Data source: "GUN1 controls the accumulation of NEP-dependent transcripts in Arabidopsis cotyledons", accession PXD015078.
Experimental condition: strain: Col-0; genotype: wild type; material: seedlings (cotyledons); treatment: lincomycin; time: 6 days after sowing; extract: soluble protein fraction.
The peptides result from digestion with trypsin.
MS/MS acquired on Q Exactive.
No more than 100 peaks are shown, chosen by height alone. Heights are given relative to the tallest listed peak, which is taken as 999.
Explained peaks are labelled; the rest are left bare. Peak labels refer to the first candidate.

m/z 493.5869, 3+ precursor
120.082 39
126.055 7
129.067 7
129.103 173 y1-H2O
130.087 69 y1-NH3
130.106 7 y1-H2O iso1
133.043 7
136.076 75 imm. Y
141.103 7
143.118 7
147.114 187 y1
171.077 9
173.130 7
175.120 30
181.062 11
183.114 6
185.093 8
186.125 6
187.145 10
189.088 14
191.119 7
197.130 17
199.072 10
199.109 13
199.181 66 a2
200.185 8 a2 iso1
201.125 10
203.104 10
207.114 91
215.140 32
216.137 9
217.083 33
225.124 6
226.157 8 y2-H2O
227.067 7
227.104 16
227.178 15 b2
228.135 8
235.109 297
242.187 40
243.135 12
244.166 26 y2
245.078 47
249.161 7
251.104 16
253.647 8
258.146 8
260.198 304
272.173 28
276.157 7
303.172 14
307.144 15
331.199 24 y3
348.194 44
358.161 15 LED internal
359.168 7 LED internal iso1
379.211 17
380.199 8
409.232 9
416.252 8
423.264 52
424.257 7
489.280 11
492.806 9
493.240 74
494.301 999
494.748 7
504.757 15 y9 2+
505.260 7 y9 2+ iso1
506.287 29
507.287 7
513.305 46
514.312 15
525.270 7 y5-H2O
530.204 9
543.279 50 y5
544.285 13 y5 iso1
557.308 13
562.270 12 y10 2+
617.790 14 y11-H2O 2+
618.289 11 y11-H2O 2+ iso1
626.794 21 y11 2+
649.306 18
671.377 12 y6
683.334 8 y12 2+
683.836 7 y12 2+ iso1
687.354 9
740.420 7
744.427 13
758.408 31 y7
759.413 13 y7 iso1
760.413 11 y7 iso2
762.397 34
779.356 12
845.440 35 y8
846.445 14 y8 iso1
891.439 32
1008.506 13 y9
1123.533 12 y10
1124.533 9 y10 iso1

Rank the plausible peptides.
LLEDYSSKPDSPK - confident, 99%

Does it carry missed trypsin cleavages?
Missed sites: 0.